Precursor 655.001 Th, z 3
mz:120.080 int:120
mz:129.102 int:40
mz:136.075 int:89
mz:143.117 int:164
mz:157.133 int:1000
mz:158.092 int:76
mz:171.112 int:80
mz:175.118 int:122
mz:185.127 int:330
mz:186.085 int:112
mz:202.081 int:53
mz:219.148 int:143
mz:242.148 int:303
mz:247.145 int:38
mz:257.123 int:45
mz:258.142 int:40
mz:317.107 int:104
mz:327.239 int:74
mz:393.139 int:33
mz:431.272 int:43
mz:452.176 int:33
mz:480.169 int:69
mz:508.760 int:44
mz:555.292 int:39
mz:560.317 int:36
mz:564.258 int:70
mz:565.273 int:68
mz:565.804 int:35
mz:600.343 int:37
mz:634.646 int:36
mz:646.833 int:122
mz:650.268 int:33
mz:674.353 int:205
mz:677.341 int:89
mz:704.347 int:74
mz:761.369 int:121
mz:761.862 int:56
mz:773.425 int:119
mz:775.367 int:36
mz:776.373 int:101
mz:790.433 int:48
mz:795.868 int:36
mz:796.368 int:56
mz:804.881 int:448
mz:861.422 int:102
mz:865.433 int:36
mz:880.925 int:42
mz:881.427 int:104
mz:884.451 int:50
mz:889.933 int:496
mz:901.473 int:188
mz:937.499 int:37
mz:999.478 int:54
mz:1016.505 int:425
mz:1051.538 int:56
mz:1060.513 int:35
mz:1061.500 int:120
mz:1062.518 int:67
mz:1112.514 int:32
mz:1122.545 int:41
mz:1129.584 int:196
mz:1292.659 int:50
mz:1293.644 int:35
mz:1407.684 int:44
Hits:
* ALGLSNDYIDQVNEQKR, probability 99%
Formula: C83H135N25O30
Bonds covered: 14 of 16
Source protein: Uncharacterized protein ZK643.5 (ZK643.5, P30651)
Location: 344-360
Measured neutral mass: 1961.981 Da
Residues the ladder does not order: A1-L2, Q15-K16
Annotated peaks: a2 at 157.133, y15(2+) at 889.933, y13(2+) at 804.881, y8 at 1016.505, b2 at 185.127, b3 at 242.148, y5 at 674.353, y9 at 1129.584, y7 at 901.473, internal LG-28 at 143.117, y10(2+) at 646.833, y1 at 175.118, y12(2+) at 761.369, y6 at 773.425, y15-17(2+) at 881.427, internal SND at 317.107, y14(2+) at 861.422, Imm-Y at 136.075, internal LG at 171.112, y1-17 at 158.092, y11(2+) at 704.347, internal SNDY at 480.169, b10 at 1062.518, y13-17(2+) at 796.368, y8-17 at 999.478, internal SN at 202.081, y10 at 1292.659, y7-17 at 884.451, y8(2+) at 508.760, y11 at 1407.684, y3 at 431.272, y15-18(2+) at 880.925, internal GLS at 258.142, y13-18(2+) at 795.868, y4 at 560.317, internal NDY at 393.139

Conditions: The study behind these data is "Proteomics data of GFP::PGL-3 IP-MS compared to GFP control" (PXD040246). In terms of species, the sample is from Caenorhabditis elegans. Experimental condition: material: embryos; treatment: heat stress (26 °C); extract: GFP-Trap immunoprecipitation. The proteins underwent trypsin digestion. Spectra were recorded on Orbitrap Exploris 480 using HCD fragmentation.